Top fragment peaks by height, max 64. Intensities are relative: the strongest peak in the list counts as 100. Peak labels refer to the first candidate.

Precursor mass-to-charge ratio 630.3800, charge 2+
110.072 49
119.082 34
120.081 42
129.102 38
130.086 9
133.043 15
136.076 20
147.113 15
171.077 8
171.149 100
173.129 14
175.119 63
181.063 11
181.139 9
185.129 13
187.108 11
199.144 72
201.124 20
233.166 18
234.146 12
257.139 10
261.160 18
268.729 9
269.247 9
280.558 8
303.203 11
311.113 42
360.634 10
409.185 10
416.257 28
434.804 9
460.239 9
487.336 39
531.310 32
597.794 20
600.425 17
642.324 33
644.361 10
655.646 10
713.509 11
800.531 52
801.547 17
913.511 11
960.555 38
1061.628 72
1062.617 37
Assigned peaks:
y1: 175.12
y4: 487.34
y5: 600.43
y6: 713.51
y7: 800.53
y8: 960.56
y9: 1061.63
y9++: 531.31
b2: 199.14
b6-H2O: 642.32
a2: 171.15
internal VT-CO: 173.13
internal LA: 185.13
internal VT: 201.12
C(cam) immonium: 133.04
Rank 1: VVTC(cam)SLLALKR (confidence 99%)
Modified residues: carbamidomethylation on C4 | Formula: C55H102N16O15S | Mass error: +1.8 ppm | Explained intensity: 52% | Precursor neutral mass: 1258.745 Da | Order taken from the database: A8-K10

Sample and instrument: Species: Homo sapiens. Sample details: material: cultured cells; fraction: HILIC fraction 11. The peptides come from proteins digested with trypsin. Which fragmentation method? HCD.